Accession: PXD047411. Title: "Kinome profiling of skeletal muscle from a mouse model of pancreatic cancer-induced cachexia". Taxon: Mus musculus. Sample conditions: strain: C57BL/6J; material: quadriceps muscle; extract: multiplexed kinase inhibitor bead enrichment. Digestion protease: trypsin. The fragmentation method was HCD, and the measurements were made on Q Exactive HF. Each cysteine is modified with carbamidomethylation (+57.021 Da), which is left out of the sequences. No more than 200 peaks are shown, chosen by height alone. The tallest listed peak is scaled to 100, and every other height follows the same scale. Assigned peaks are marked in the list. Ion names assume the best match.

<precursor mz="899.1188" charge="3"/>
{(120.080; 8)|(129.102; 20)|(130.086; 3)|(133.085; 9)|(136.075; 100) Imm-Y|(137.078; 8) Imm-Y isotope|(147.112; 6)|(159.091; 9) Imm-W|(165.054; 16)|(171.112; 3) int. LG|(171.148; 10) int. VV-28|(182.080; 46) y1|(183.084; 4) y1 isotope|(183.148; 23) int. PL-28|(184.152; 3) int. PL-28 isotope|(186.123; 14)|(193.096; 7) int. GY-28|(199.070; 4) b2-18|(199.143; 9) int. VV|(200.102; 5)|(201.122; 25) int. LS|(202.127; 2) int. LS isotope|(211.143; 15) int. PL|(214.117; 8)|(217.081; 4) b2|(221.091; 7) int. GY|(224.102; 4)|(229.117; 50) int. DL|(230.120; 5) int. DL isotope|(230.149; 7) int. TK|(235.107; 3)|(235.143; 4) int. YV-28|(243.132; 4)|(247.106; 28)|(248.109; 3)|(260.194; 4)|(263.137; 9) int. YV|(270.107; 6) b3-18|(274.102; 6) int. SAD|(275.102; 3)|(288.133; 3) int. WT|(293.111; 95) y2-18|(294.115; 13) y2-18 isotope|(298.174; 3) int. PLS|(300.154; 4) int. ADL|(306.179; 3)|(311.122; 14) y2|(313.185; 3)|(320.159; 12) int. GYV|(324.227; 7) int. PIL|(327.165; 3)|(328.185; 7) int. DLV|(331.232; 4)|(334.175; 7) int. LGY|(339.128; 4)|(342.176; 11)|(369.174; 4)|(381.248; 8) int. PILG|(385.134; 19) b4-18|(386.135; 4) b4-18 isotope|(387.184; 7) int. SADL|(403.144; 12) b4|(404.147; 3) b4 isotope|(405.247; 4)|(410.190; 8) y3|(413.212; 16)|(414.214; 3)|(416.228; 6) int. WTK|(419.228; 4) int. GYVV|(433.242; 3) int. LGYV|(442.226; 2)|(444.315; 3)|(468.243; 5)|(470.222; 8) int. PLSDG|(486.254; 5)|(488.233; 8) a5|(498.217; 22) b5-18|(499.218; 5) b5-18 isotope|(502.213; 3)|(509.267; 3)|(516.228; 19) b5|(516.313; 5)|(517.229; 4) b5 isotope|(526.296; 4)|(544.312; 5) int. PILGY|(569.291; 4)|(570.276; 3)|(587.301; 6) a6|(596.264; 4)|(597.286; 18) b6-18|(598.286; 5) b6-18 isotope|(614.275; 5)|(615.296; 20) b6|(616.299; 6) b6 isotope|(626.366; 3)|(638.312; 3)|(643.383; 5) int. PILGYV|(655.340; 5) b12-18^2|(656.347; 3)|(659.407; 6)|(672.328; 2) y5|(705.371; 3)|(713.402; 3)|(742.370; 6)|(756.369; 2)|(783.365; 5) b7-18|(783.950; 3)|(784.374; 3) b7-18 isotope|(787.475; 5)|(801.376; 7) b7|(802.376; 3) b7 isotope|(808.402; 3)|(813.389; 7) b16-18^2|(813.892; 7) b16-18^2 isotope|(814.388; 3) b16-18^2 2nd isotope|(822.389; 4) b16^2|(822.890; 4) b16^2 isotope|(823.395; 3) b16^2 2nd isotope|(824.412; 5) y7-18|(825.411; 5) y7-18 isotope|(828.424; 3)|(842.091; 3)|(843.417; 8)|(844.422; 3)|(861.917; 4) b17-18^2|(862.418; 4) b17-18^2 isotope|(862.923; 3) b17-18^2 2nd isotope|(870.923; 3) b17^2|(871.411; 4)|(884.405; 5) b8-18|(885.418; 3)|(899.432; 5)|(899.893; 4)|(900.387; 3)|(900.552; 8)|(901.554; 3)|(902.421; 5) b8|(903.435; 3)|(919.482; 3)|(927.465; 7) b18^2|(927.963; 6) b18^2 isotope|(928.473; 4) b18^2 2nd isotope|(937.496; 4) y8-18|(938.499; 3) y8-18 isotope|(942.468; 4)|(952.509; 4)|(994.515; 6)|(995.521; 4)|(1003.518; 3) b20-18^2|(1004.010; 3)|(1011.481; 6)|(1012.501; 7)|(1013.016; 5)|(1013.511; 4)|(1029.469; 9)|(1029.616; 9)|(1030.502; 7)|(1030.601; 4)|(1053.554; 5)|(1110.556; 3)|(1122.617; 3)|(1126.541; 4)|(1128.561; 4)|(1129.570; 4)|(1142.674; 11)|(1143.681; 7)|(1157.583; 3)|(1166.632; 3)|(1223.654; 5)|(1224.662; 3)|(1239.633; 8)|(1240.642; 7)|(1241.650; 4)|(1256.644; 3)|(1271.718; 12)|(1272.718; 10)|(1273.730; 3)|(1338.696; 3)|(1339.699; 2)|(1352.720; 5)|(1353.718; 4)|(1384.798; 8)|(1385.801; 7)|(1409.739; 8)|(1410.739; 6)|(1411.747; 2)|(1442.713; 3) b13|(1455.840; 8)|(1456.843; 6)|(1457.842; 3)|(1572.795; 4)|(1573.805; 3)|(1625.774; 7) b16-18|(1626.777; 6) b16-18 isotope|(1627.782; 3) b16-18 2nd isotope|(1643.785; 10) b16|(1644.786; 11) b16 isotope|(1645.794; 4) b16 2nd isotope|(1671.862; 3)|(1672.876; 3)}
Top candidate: ESADLVWTKPLSDGGSPILGYVVEY
Conf.: 99%
Close rivals: none
Mods: none
Elemental formula: C124H187N27O40
Precursor error: -3.1 ppm
Intensity explained: 61%
Cleavages seen: 14 of 24
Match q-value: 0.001
Protein: Titin (Ttn, A2ASS6)
Specificity: one end was not made by the enzyme